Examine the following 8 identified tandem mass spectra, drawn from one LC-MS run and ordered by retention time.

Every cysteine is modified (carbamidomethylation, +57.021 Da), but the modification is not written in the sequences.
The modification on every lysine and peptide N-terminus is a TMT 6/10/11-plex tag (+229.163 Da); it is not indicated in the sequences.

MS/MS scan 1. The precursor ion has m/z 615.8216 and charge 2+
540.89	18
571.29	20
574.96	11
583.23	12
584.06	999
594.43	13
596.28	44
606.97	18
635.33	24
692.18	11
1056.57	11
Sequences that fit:
1) EM[+15.9949]EGPPGLR 0.90
PTMs: oxidation on M2 | Precursor neutral mass: 1229.629 Da
Matched peaks:
m/z 596.28: y6
m/z 635.33: b3
m/z 1056.57: b8

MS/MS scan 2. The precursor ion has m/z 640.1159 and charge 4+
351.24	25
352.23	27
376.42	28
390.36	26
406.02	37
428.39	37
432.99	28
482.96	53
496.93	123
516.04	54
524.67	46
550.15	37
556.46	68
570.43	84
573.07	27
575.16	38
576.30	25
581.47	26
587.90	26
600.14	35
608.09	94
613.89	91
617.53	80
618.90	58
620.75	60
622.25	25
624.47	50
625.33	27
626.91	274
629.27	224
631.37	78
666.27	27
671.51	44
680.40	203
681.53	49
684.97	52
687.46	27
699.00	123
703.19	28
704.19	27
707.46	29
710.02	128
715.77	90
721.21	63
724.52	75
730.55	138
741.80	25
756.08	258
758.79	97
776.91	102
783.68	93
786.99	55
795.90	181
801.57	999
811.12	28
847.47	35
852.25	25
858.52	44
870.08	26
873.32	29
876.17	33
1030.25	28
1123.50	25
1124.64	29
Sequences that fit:
1) GKYGQFSGLNPGGRPITPPR 0.90
PTMs: only the fixed ones | Precursor neutral mass: 2556.434 Da
Matched peaks:
m/z 626.91: b14+++
m/z 756.08: b10++
m/z 680.40: y6
m/z 795.90: b11-NH3++ or b11-H2O++
m/z 730.55: b17+++
m/z 710.02: y14++
m/z 496.93: b5++
m/z 699.00: b9++
m/z 783.68: y15++
m/z 613.89: b7++
m/z 570.43: b6++
m/z 681.53: y6 M+1
m/z 876.17: y17++
m/z 581.47: y11++
m/z 351.24: y3-H2O

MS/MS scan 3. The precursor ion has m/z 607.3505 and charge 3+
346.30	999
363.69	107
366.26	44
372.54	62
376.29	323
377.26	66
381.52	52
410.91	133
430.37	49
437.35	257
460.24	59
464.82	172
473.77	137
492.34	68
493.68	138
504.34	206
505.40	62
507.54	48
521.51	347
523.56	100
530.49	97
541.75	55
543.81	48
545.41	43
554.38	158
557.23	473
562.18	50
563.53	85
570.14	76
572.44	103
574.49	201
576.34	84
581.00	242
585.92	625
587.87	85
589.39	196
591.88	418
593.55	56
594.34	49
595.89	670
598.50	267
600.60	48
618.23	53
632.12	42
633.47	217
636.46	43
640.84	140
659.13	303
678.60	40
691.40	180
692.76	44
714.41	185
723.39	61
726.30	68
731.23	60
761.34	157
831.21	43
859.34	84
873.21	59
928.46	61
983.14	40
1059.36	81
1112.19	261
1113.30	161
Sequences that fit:
1) M[+15.9949]QLLQSLQEQK 0.99
PTMs: oxidation on M1 | Precursor neutral mass: 1819.030 Da
Matched peaks:
m/z 521.51: b7-H2O++
m/z 376.29: y1
m/z 659.13: b9++
m/z 633.47: y3
m/z 504.34: y2
m/z 464.82: b6-H2O++
m/z 761.34: y4
m/z 473.77: b6++
m/z 530.49: b7++
m/z 859.34: b5
m/z 618.23: b3
m/z 430.37: b5++
m/z 545.41: y7++

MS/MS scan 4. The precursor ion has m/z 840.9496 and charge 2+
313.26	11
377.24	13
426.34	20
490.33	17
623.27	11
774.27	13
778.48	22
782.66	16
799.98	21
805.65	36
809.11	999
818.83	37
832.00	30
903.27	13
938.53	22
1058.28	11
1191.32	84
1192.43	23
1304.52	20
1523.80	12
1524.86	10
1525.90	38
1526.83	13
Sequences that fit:
1) M[+15.9949]LPGVGVFGTGSSAR 0.90
PTMs: oxidation on M1 | Precursor neutral mass: 1679.885 Da
Matched peaks:
m/z 1191.32: y13
m/z 832.00: prec-H2O++
m/z 1192.43: y13 M+1
m/z 938.53: y10
m/z 490.33: b2
m/z 377.24: b1

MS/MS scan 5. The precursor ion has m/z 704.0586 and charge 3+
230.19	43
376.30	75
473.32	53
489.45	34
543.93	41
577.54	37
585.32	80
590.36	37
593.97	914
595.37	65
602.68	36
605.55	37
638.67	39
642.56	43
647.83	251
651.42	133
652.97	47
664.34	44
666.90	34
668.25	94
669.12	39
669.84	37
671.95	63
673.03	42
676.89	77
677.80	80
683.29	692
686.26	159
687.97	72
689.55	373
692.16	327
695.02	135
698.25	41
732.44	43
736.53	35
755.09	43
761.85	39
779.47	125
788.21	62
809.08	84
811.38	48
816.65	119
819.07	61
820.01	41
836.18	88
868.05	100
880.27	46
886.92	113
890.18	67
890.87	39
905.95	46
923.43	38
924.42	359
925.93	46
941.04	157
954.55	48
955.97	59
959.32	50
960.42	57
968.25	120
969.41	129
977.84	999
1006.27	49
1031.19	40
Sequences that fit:
1) TYTLTDYLKNTYR 0.99
PTMs: only the fixed ones | Precursor neutral mass: 2109.154 Da
Matched peaks:
m/z 593.97: y7++
m/z 924.42: b6
m/z 651.42: y8++
m/z 779.47: b9++
m/z 886.92: b11++
m/z 809.08: y11++
m/z 585.32: y7-NH3++ or y7-H2O++
m/z 595.37: b3

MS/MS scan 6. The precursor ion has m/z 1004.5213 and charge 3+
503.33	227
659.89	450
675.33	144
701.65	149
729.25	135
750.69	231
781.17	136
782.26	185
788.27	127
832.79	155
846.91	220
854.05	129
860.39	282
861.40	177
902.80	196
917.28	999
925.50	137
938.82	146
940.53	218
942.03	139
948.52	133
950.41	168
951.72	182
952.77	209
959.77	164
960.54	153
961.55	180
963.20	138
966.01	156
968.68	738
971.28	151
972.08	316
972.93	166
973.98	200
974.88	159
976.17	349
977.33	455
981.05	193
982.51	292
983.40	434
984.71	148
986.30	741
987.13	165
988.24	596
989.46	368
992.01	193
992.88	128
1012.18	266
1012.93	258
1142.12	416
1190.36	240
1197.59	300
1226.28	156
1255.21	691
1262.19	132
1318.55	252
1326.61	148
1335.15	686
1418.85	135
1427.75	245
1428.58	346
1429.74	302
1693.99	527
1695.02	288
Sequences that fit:
1) LCPESGDSSRPPPPPVVSSFAVSGTVR 0.99
PTMs: only the fixed ones | Precursor neutral mass: 3010.542 Da
Matched peaks:
m/z 968.68: y19++
m/z 1255.21: y25++
m/z 1335.15: y26++
m/z 988.24: b7
m/z 1693.99: y17
m/z 659.89: b10++
m/z 1142.12: y23++
m/z 1197.59: b21++
m/z 1695.02: y17 M+1
m/z 1318.55: b10
m/z 750.69: y15++
m/z 503.33: b2
m/z 902.80: b15++
m/z 925.50: y18++
m/z 729.25: b4
m/z 854.05: b14++

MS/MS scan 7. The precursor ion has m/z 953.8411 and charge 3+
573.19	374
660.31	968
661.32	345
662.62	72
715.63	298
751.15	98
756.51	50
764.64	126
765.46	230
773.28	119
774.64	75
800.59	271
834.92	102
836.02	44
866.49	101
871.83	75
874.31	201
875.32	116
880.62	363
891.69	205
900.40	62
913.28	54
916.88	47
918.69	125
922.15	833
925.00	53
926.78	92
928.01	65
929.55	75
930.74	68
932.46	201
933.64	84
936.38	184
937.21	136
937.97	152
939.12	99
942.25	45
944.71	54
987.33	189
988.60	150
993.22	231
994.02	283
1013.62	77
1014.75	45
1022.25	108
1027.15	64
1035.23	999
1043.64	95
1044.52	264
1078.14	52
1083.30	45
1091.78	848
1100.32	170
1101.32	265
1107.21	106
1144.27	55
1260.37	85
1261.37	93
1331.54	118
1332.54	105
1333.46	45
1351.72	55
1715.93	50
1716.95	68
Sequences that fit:
1) EKESPDGNNVACILTLPPYQR 0.99
PTMs: only the fixed ones | Precursor neutral mass: 2858.501 Da
Matched peaks:
m/z 1035.23: b15-H2O++
m/z 660.31: y5
m/z 573.19: b6++
m/z 880.62: b12++
m/z 661.32: y5 M+1
m/z 715.63: y12++ or b9++
m/z 994.02: b14++
m/z 800.59: b11++
m/z 1044.52: b15++
m/z 932.46: b4
m/z 874.31: y7
m/z 987.33: y8
m/z 1100.32: y9 or b16++
m/z 773.28: y6
m/z 1331.54: y11
m/z 875.32: y7 M+1
m/z 1332.54: y11 M+1
m/z 1260.37: y10
m/z 933.64: b4 M+1
m/z 1715.93: y15

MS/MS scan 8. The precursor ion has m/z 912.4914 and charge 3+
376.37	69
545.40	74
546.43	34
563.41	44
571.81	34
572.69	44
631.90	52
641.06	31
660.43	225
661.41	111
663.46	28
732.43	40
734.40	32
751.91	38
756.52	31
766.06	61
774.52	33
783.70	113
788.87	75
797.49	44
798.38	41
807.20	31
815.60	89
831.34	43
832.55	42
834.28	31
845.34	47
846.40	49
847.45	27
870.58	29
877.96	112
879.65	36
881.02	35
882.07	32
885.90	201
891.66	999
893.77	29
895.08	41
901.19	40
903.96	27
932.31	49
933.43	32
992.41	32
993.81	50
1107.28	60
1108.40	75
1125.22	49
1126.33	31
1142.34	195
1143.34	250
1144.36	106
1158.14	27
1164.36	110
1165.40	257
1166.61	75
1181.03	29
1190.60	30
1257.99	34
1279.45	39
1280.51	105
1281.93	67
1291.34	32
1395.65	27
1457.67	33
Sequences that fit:
1) QNFLLFDM[+15.9949]TTHPLTNNNIK 0.99
PTMs: oxidation on M8 | Precursor neutral mass: 2734.452 Da
Matched peaks:
m/z 1142.34: y8
m/z 1107.28: b7
m/z 932.31: y6
m/z 845.34: b5
m/z 831.34: y5
m/z 1279.45: y9
m/z 933.43: y6 M+1
m/z 992.41: b6

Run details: Taxonomy: Homo sapiens. Sample details: run type: fraction series; material: hiPSC-derived pancreatic endocrine cells and adult pancreatic islets (mixed in TMT pool); extract: basic pH reversed-phase peptide fraction. The proteins had been digested by trypsin. The mass spectrometer used was Orbitrap Fusion, with CID as the fragmentation method. Fragments were measured at unit resolution, so match them within 0.5 m/z.